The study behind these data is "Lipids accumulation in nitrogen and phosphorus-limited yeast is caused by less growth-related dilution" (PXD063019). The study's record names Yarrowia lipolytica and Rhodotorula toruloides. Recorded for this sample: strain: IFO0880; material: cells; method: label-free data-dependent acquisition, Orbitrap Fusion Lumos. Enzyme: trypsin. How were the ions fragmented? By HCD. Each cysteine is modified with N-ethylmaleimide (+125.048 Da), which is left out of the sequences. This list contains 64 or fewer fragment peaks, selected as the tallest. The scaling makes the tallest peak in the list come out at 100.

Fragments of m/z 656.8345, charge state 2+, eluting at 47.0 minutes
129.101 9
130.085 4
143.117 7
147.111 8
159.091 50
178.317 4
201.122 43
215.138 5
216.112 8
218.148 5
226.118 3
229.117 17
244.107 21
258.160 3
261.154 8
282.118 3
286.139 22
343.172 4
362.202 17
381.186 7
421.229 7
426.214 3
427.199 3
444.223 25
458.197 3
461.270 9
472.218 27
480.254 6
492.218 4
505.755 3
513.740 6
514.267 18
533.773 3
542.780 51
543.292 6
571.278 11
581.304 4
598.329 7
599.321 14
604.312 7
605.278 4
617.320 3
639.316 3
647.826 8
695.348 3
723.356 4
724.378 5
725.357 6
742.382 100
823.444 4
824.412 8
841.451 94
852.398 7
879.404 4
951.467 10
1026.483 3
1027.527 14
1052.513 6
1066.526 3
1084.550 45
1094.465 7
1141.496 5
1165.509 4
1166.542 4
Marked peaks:
| m/z | ion |
|---|---|
| 147.11 | y(1) +K |
| 261.15 | y(2) +N |
| 362.20 | y(3) +T |
| 461.27 | y(4) +V |
| 598.33 | y(5) +H |
| 742.38 | y(7) +SG |
| 841.45 | y(8) +V |
| 421.23 | y(8)++ |
| 1027.53 | y(9) +W |
| 514.27 | y(9)++ |
| 1084.55 | y(10) +G |
| 542.78 | y(10)++ |
| 599.32 | y(11)++ +L |
| 229.12 | b(2) +DL |
| 286.14 | b(3) +G |
| 472.22 | b(4) +W |
| 852.40 | b(8) |
| 951.47 | b(9) +V |
| 1052.51 | b(10) +T |
| 129.10 | y(1)-H2O |
| 130.09 | y(1)-NH3 |
| 581.30 | y(5)-NH3 |
| 724.38 | y(7)-H2O |
| 725.36 | y(7)-NH3 |
| 823.44 | y(8)-H2O |
| 505.76 | y(9)-NH3++ |
| 533.77 | y(10)-H2O++ |
| 201.12 | a(2) |
| 444.22 | a(4) |
| 647.83 | prec-H2O++ |
| 216.11 | int(GW-CO) |
| 244.11 | int(GW) |
| 282.12 | int(SGH) |
| 381.19 | int(VSGH) |
| 159.09 | immonium W |
First choice: DLGWVSGHVTNK
P(correct): 0.99
Chemical formula: C58H89N17O18
Calculated monoisotopic mass: 1311.6571 Da
Mass error: -2.1 ppm
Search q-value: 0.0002
From protein: Myosin 5 (FGENESH: predicted gene_17.57, A0A0K3CQS6)
Location: 20-31
Taxon: Rhodotorula toruloides
Measured neutral mass: 1311.654 Da
Order not shown by the fragments: S6-G7